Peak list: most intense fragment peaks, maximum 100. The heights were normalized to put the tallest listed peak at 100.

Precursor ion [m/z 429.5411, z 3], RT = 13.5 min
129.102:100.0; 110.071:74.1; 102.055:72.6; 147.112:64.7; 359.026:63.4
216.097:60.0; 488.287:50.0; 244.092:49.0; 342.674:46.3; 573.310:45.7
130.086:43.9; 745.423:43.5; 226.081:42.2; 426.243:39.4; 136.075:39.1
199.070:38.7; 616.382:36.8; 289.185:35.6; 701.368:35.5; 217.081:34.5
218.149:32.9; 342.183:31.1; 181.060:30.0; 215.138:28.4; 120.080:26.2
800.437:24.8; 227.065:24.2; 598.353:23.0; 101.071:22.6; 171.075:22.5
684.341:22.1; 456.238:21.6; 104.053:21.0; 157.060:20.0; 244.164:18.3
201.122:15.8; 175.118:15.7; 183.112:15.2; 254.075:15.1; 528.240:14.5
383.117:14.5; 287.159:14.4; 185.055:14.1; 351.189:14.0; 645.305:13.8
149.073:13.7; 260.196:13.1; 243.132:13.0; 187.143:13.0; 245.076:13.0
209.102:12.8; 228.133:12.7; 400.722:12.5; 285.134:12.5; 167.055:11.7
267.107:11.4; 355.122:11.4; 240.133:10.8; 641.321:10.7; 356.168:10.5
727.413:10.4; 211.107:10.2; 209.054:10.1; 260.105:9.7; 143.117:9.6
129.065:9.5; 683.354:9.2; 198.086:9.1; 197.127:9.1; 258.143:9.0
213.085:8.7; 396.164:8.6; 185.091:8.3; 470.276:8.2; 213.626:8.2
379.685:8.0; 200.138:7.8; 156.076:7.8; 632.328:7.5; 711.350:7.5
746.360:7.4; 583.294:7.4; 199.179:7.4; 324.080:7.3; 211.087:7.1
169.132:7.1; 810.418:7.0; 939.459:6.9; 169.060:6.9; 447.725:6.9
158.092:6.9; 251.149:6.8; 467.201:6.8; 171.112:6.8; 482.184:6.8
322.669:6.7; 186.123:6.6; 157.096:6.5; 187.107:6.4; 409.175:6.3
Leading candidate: NENEVQFHAAK
Reliability: 0.99
Precursor neutral mass: 1285.601 Da
Ions assigned:
* 101.071 = Q immonium
* 102.055 = E immonium
* 110.071 = H immonium
* 120.080 = F immonium
* 129.102 = y(1)-H2O
* 130.086 = y(1)-NH3
* 147.112 = y(1)
* 200.138 = y(2)-H2O
* 201.122 = y(2)-NH3
* 213.626 = y(4)^2
* 216.097 = a(2)
* 218.149 = y(2)
* 226.081 = b(2)-H2O
* 227.065 = b(2)-NH3
* 244.092 = b(2)
* 287.159 = y(5)^2
* 289.185 = y(3)
* 342.674 = y(6)-NH3^2
* 351.189 = y(6)^2
* 356.168 = internal FHA
* 400.722 = y(7)^2
* 426.243 = y(4)
* 456.238 = y(8)-H2O^2
* 573.310 = y(5)
* 684.341 = y(6)-NH3
* 701.368 = y(6)
* 800.437 = y(7)

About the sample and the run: Sampled organism(s): Actinia fragacea. Proteins were proteolysed with trypsin. Instrument: Q Exactive HF; fragmentation: HCD.